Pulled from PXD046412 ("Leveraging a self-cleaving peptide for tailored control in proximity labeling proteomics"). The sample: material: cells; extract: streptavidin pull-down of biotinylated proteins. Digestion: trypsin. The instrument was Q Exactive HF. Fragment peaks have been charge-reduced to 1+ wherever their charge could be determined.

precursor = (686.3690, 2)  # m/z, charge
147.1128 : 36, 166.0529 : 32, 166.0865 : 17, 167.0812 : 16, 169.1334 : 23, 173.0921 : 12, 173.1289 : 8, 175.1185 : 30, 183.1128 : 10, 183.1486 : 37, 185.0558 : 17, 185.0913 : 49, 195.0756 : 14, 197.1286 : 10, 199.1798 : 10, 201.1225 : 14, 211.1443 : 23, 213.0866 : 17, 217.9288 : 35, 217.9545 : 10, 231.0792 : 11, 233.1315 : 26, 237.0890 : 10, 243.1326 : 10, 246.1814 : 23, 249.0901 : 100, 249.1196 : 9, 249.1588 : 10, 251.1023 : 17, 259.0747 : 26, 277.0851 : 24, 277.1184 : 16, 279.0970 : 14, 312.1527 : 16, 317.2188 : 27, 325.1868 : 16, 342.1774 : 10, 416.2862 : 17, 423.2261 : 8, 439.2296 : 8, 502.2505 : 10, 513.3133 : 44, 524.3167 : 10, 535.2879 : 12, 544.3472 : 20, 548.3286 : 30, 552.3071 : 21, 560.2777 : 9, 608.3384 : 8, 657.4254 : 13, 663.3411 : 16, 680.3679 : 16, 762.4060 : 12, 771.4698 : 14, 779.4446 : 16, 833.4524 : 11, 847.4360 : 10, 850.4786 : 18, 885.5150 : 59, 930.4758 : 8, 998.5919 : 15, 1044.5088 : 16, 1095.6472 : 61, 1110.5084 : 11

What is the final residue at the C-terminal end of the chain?
K (lysine).

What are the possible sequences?
M[+15.9949]EPLNNLQVAVK, probability 0.99

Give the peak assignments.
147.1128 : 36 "y1", 166.0529 : 32 "n/a", 166.0865 : 17 "n/a", 167.0812 : 16 "n/a", 169.1334 : 23 "n/a", 173.0921 : 12 "n/a", 173.1289 : 8 "n/a", 175.1185 : 30 "n/a", 183.1128 : 10 "n/a", 183.1486 : 37 "n/a", 185.0558 : 17 "n/a", 185.0913 : 49 "n/a", 195.0756 : 14 "n/a", 197.1286 : 10 "n/a", 199.1798 : 10 "n/a", 201.1225 : 14 "n/a", 211.1443 : 23 "n/a", 213.0866 : 17 "b2-64", 217.9288 : 35 "n/a", 217.9545 : 10 "n/a", 231.0792 : 11 "n/a", 233.1315 : 26 "n/a", 237.0890 : 10 "n/a", 243.1326 : 10 "n/a", 246.1814 : 23 "y2", 249.0901 : 100 "a2", 249.1196 : 9 "n/a", 249.1588 : 10 "n/a", 251.1023 : 17 "n/a", 259.0747 : 26 "b2-18", 277.0851 : 24 "b2", 277.1184 : 16 "n/a", 279.0970 : 14 "n/a", 312.1527 : 16 "n/a", 317.2188 : 27 "y3", 325.1868 : 16 "internal-PLN", 342.1774 : 10 "internal-LNN", 416.2862 : 17 "y4", 423.2261 : 8 "b4-64", 439.2296 : 8 "internal-PLNN", 502.2505 : 10 "n/a", 513.3133 : 44 "n/a", 524.3167 : 10 "n/a", 535.2879 : 12 "n/a", 544.3472 : 20 "y5", 548.3286 : 30 "y10^2", 552.3071 : 21 "n/a", 560.2777 : 9 "n/a", 608.3384 : 8 "n/a", 657.4254 : 13 "y6", 663.3411 : 16 "n/a", 680.3679 : 16 "internal-PLNNLQ", 762.4060 : 12 "n/a", 771.4698 : 14 "y7", 779.4446 : 16 "n/a", 833.4524 : 11 "n/a", 847.4360 : 10 "n/a", 850.4786 : 18 "n/a", 885.5150 : 59 "y8", 930.4758 : 8 "n/a", 998.5919 : 15 "y9", 1044.5088 : 16 "n/a", 1095.6472 : 61 "y10", 1110.5084 : 11 "n/a"